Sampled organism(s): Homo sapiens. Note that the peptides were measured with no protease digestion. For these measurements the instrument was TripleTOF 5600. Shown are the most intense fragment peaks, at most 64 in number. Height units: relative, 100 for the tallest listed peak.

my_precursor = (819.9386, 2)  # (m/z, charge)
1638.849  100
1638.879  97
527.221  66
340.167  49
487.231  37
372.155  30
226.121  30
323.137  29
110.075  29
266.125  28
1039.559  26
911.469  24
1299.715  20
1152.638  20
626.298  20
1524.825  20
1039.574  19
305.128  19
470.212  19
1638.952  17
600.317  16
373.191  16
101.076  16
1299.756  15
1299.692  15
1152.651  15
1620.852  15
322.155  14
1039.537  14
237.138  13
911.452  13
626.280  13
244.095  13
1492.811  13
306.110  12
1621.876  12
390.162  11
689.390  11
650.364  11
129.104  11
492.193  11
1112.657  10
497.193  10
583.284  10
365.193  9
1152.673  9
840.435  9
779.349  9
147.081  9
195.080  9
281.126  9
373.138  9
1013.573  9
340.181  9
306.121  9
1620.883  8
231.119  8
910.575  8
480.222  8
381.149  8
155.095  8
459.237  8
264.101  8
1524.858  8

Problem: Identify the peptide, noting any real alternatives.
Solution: NPQFIKATIVHQDQ - 0.99

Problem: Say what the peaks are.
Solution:
147.081	y1
195.080	b2-NH3
226.121	internal-PQ
237.138	internal-VH
244.095	y2-H2O
266.125	internal-HQ
322.155	b3-H2O
323.137	b3-NH3
340.167	b3
365.193	internal-VHQ
372.155	y3-H2O
373.138	y3-NH3
373.191	internal-PQF
381.149	internal-HQD
390.162	y3
459.237	a4
470.212	b4-NH3
480.222	internal-VHQD
487.231	b4
527.221	y4
583.284	b5-NH3
600.317	b5
626.298	y5
650.364	y11^2
689.390	b12^2
840.435	y7
911.452	y8
1013.573	b9
1039.559	y9
1112.657	b10
1152.638	y10
1299.715	y11
1492.811	b13
1524.825	y13
1638.879	precursor

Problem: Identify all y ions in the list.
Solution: y1, y3, y4, y5, y7, y8, y9, y10, y11 and y13.

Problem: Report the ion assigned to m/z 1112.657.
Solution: The peak at m/z 1112.657 comes from b10, that is, the first 10 residues (NPQFIKATIV), charge 1+.

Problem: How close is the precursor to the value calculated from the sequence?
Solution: Against the calculated m/z of 819.9336, the error is +6.2 ppm.

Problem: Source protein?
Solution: Semaphorin-7A (SEMA7A, O75326), residues 221 to 234.